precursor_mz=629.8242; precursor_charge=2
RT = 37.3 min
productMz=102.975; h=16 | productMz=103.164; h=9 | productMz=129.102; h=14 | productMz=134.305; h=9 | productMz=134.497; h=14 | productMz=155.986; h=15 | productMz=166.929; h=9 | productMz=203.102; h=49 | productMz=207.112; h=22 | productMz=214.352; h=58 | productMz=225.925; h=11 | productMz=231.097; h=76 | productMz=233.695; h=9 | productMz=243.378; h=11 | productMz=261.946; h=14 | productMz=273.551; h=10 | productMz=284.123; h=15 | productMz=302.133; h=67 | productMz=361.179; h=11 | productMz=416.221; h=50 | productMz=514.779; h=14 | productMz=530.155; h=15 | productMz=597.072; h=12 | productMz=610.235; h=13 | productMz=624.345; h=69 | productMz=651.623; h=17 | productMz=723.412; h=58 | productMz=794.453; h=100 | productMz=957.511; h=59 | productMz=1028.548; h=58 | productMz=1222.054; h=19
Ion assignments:
624.345  y5
723.412  y6 +V
794.453  y7 +A
957.511  y8 +Y
1028.548  y9 +A
514.779  y9^2+
231.097  b2 +TE
302.133  b3 +A
284.123  b3-H2O
203.102  a2
Likeliest peptide: TEAYAVSSFKR
Match confidence: 0.99
Other contenders: none in contention
Molecular formula: C56H87N15O18
Theoretical neutral mass: 1257.6354 Da
Mass error: -1.2 ppm
Matched intensity: 61%
Cleavages seen: 5 of 10
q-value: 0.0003
Organism: Mus musculus

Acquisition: The sample was sourced from Mus musculus. Conditions of this sample: genotype: PABPN1 knockdown (shRNA); extract: acetyl-lysine peptide enrichment. For digestion, trypsin was used. MS used: Q Exactive.